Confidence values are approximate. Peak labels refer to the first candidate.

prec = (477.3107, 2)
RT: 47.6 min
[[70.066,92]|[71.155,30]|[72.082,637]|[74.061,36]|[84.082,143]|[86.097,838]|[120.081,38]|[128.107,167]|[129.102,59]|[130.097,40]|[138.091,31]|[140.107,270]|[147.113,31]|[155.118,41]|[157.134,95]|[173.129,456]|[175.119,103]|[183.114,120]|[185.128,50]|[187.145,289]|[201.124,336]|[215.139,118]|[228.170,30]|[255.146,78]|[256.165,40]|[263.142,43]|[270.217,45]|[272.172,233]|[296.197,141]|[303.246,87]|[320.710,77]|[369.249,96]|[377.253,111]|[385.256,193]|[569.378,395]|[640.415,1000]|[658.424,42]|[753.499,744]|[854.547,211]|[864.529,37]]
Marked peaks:
* 175.119 = y1 +R
* 272.172 = y2 +P
* 385.256 = y3 +I
* 569.378 = y4 +K[+56.0262]
* 640.415 = y5 +A
* 320.710 = y5(2+)
* 753.499 = y6 +I
* 377.253 = y6(2+)
* 854.547 = y7 +T
* 201.124 = b2 +VT
* 255.146 = y2-NH3
* 183.114 = b2-H2O
* 296.197 = b3-H2O
* 173.129 = a2
* 157.134 = internal IA-CO
* 185.128 = internal IA
* 187.145 = internal TI-CO
* 215.139 = internal TI
* 228.170 = internal AK[+56.0262]-CO
* 256.165 = internal AK[+56.0262]
* 369.249 = internal IAK[+56.0262]
* 70.066 = immonium P
* 72.082 = immonium V
* 74.061 = immonium T
* 86.097 = immonium L/I
Match: VTIAK[+56.0262]IPR
How sure: fairly high, 90%
Modifications: propionylation on K5; Mass error: -0.1 ppm; Backbone bonds with an ion: 7 of 7; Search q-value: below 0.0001

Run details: The sample originates from Homo sapiens. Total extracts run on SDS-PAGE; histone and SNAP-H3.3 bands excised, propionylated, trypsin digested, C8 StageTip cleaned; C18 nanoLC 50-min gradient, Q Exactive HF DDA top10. Sample conditions: strain: U2OS; material: cells (histone gel bands from total extract). Proteins were digested with trypsin. Mass spectrometer: Q Exactive HF. Fragmentation method: HCD.